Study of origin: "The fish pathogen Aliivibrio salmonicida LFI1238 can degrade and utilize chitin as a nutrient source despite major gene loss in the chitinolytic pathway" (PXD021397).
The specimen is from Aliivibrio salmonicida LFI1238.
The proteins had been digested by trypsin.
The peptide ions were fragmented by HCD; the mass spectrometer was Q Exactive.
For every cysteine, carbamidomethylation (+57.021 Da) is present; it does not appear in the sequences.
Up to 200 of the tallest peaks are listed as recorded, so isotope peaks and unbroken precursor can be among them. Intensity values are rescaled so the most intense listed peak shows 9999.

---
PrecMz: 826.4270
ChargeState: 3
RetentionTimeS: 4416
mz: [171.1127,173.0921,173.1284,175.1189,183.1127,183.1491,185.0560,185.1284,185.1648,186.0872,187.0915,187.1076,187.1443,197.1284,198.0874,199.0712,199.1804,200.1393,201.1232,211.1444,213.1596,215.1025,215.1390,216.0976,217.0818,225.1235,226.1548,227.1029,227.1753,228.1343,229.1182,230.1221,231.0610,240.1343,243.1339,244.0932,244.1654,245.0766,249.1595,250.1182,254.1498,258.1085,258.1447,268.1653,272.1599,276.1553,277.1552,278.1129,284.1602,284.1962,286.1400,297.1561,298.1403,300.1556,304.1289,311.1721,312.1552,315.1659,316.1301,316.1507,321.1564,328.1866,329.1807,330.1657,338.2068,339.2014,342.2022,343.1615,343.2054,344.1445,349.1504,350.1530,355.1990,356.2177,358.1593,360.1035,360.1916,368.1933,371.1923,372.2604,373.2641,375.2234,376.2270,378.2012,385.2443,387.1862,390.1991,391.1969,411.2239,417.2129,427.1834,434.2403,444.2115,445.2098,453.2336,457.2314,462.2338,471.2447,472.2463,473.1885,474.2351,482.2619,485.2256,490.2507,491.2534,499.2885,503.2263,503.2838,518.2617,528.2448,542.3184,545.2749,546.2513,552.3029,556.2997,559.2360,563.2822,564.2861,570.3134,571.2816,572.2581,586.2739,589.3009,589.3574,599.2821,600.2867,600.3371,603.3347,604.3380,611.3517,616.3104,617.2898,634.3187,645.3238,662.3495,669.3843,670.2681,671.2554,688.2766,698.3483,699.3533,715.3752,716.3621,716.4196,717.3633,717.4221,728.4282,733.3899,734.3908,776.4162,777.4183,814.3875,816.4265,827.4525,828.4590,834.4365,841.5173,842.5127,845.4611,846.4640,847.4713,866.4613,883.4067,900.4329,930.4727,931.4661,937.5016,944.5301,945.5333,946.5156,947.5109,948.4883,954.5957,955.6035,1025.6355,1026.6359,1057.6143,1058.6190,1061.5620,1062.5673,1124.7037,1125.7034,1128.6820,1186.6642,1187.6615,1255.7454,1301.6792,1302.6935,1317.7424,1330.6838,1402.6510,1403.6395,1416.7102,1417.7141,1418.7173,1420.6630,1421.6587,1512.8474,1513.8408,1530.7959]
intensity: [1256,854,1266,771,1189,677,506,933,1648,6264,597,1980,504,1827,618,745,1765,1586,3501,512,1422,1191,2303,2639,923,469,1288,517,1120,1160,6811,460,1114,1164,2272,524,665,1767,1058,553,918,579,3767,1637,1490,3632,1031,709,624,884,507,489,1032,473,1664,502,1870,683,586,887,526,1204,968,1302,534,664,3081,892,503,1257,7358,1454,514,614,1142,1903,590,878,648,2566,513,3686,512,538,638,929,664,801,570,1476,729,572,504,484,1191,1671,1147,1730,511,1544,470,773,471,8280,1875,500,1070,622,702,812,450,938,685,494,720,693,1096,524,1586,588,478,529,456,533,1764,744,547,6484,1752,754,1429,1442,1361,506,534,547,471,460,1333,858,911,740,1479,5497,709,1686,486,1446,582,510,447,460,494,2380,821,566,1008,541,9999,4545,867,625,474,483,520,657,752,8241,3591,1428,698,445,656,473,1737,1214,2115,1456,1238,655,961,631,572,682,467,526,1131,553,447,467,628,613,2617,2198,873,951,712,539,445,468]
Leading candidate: ANYLTAVTNIDDELVEILDVEK
ID confidence: 99%
Not ruled out: nothing close
Theoretical neutral mass: 2476.2585 Da | Mass error: +0.3 ppm | Intensity explained: 68% | Bonds covered: 18 of 21 | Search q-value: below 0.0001 | Taxon: Aliivibrio salmonicida | Precursor neutral mass: 2476.259 Da | Order taken from the database: A1-N2, N9-I10, E21-K22
Fragment matches: [(171.11, "internal AV"), (173.09, "internal TA"), (173.13, "internal VT-CO"), (183.11, "internal VT-H2O"), (185.16, "internal LV-CO"), (186.09, "b2+"), (187.09, "b2+ iso1"), (187.11, "internal DV-CO"), (187.14, "internal LT-CO"), (197.13, "internal LT-H2O"), (198.09, "internal TN-H2O"), (199.18, "internal IL-CO"), (200.14, "internal NI-CO"), (201.12, "internal VT"), (213.16, "internal LV"), (215.10, "internal DV"), (215.14, "internal LT"), (216.10, "internal TN"), (217.08, "internal DE-CO"), (225.12, "internal EL-H2O"), (227.18, "internal IL"), (228.13, "internal NI"), (231.06, "internal DD"), (243.13, "internal EL"), (245.08, "internal DE"), (249.16, "internal YL-CO"), (250.12, "internal NY-CO"), (254.15, "internal TAV-H2O"), (258.14, "y2-H2O+"), (272.16, "internal TAV"), (276.16, "y2+"), (277.16, "internal YL"), (278.11, "internal NY"), (297.16, "internal VTN-H2O"), (311.17, "internal TNI-H2O"), (315.17, "internal VTN"), (321.16, "a3+"), (328.19, "internal LDV"), (329.18, "internal TNI"), (338.21, "internal EIL-H2O"), (342.20, "internal ELV"), (343.16, "internal NID"), (343.21, "internal ELV iso1"), (344.14, "internal IDD"), (349.15, "b3+"), (350.15, "b3+ iso1"), (356.22, "internal EIL"), (358.16, "internal DEL"), (360.10, "internal DDE"), (360.19, "internal YLT-H2O"), (375.22, "y3+"), (376.23, "y3+ iso1"), (378.20, "internal YLT"), (385.24, "internal LTAV"), (391.20, "internal NYL"), (434.24, "a4+"), (444.21, "internal TNID"), (457.23, "internal DELV"), (462.23, "b4+"), (471.24, "internal ELVE"), (472.25, "internal ELVE iso1"), (473.19, "internal IDDE"), (490.25, "y4+"), (491.25, "y4+ iso1"), (545.27, "b5-H2O+"), (546.25, "b5-NH3+"), (563.28, "b5+"), (564.29, "b5+ iso1"), (603.33, "y5+"), (604.34, "y5+ iso1"), (616.31, "b6-H2O+"), (617.29, "b6-NH3+"), (634.32, "b6+"), (715.38, "b7-H2O+"), (716.36, "b7-NH3+"), (716.42, "y6+"), (717.36, "b7-NH3+ iso1"), (717.42, "y6+ iso1"), (733.39, "b7+"), (734.39, "b7+ iso1"), (816.43, "b8-H2O+"), (834.44, "b8+"), (845.46, "y7+"), (846.46, "y7+ iso1"), (847.47, "y7+ iso2"), (930.47, "b9-H2O+"), (944.53, "y8+"), (945.53, "y8+ iso1"), (1057.61, "y9+"), (1058.62, "y9+ iso1"), (1061.56, "b10+"), (1062.57, "b10+ iso1"), (1186.66, "y10+"), (1187.66, "y10+ iso1"), (1301.68, "y11+"), (1302.69, "y11+ iso1"), (1402.65, "b13-H2O+"), (1416.71, "y12+"), (1417.71, "y12+ iso1"), (1418.72, "y12+ iso2"), (1420.66, "b13+"), (1421.66, "b13+ iso1")]
Probably mixed in: IDTVALYWEQMVAILENIPKK/3 at m/z 825.45, with b2+ 229.12, b3+ 330.17, y3+ 372.26, y6+ 728.43, b7+ 776.42, y7+ 841.52, y8+ 954.60, y9+ 1025.64, y10+ 1124.70, y11+ 1255.75, y13+ 1512.85